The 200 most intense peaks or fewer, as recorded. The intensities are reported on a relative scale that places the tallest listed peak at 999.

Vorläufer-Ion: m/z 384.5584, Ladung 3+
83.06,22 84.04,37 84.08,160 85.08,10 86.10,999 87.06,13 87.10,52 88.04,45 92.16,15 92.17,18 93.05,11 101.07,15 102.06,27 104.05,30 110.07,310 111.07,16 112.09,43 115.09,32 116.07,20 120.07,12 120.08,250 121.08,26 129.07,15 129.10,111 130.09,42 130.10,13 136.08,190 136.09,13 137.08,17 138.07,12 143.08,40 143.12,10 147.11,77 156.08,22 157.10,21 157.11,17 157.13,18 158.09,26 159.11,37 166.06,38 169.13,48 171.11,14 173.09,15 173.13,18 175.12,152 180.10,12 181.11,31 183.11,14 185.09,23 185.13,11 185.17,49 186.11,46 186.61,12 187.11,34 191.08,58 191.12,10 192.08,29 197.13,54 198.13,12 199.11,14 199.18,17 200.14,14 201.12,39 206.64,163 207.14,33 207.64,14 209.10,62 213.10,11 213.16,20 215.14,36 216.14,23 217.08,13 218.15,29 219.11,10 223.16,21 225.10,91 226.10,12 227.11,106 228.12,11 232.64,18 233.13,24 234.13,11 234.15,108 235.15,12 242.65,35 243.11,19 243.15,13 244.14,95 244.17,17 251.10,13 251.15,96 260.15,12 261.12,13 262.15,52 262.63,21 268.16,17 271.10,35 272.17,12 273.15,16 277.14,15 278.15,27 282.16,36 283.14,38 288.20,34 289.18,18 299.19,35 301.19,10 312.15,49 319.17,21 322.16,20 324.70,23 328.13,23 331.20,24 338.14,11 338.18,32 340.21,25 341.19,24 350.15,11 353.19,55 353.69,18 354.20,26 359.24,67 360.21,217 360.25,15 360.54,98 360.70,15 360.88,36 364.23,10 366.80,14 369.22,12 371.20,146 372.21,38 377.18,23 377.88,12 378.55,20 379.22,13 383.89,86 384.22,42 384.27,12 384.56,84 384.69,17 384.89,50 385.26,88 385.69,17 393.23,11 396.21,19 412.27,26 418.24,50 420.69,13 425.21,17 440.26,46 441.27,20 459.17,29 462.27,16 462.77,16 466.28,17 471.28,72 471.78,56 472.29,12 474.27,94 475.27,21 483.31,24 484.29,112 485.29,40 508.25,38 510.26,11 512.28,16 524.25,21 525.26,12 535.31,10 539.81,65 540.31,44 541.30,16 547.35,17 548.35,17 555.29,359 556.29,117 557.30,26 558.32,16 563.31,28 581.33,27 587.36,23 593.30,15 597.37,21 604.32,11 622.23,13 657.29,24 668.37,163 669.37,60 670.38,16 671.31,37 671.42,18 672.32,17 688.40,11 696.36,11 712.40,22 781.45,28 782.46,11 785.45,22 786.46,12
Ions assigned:
84.08: imm K-NH3
85.08: imm K-NH3 M+1
86.10: imm L/I
87.10: imm L/I M+1
88.04: imm D
110.07: imm H
111.07: imm H M+1
112.09: imm R-NH3
129.10: y1-H2O
130.09: y1-NH3
147.11: y1
169.13: PV-CO internal
186.11: y3++
186.61: y3++ M+1
197.13: PV internal
198.13: PV internal M+1
216.14: y2-H2O
223.16: LH-CO internal
225.10: HS internal
226.10: HS internal M+1
227.11: b2-NH3
228.12: b2-NH3 M+1
234.15: y2
235.15: y2 M+1
242.65: y4++
243.15: y4++ M+1
244.14: b2
251.15: LH internal
278.15: b5++
299.19: y5++
312.15: PVD internal
338.18: LHS internal
341.19: b3
353.19: y3-H2O
364.23: ILH internal
371.20: y3
372.21: y3 M+1
378.55: p-H2O+++
384.56: p+++
384.89: p+++ M+1
412.27: a4
440.26: b4
441.27: VDIL internal
466.28: y4-H2O
484.29: y4
485.29: y4 M+1
555.29: b5
556.29: b5 M+1
557.30: b5 M+2
597.37: y5
668.37: b6
669.37: b6 M+1
712.40: y6
781.45: b7
782.46: b7 M+1
Sequences that fit:
  SRPVDILHSK, probability 99%
Modified residues: none
Monoisotopic mass: 1150.6459 Da
Cleavages seen: 8 of 9
Protein match: Ermin (Ermn, Q5EBJ4)
Position in protein: 158-167
Observed mass: 1150.653 Da
Residues the ladder does not order: S1-R2

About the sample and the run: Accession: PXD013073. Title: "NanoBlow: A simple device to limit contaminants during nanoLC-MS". The biological source of the sample is Mus musculus. Conditions of this sample: material: brain tryptic digest; dose: 100 ng peptide injected. Peptides were produced with trypsin as the protease. Which instrument and fragmentation? Q Exactive and HCD.